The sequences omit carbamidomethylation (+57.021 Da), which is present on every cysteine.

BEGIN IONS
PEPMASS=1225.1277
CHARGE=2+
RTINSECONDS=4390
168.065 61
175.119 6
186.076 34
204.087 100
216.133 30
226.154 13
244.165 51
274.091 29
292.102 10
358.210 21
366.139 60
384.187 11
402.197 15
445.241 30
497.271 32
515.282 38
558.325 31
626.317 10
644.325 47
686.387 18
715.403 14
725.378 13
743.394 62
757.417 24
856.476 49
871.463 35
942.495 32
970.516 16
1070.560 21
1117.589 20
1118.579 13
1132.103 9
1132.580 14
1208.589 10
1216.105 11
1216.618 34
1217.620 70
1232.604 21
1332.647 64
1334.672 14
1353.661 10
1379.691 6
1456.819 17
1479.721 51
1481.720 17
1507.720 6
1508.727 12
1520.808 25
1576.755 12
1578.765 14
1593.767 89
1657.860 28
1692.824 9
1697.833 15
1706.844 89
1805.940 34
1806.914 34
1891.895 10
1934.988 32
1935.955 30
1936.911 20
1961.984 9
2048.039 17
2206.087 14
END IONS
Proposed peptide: GESKLEVLNFDFQANAQLSNPK
How sure: high
Modified residues: none
Molecular formula: C108H169N29O36
Theoretical neutral mass: 2448.2285 Da
Precursor mass error: +5.0 ppm
Matched intensity: 68%
Bond coverage: 18 of 21
From protein: Apolipoprotein B-100 (APOB, P04114)
Neutral mass: 2448.241 Da
Order taken from the database: G1-E2, S3-K4, P21-K22
Annotation:
int(SK) 216.133
y2-18 226.154
y2 244.165
y3 358.210
b4-18 384.187
b4 402.197
y4 445.241
b5-18 497.271
b5 515.282
y5 558.325
b6-18 626.317
b6 644.325
y6 686.387
a7 715.403
b7-18 725.378
b7 743.394
y7 757.417
b8 856.476
y8 871.463
y9 942.495
b9 970.516
y10 1070.560
b10 1117.589
y20^2 1132.103
p-18^2 1216.105
p-17^2 1216.618
y11 1217.620
b11 1232.604
y12 1332.647
b12 1379.691
y13 1479.721
b13 1507.720
y14-17 1576.755
b14 1578.765
y14 1593.767
b15 1692.824
y15 1706.844
y16 1805.940
b17 1891.895
y17 1934.988
y18 2048.039
b20 2206.087

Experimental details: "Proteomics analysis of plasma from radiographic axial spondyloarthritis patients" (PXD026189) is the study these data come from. The sample was prepared from Homo sapiens. The sample: material: depleted plasma; treatment: adalimumab; clinical group: axial spondyloarthritis, non-responder. The enzyme used for digestion was trypsin. Recorded on Q Exactive HF.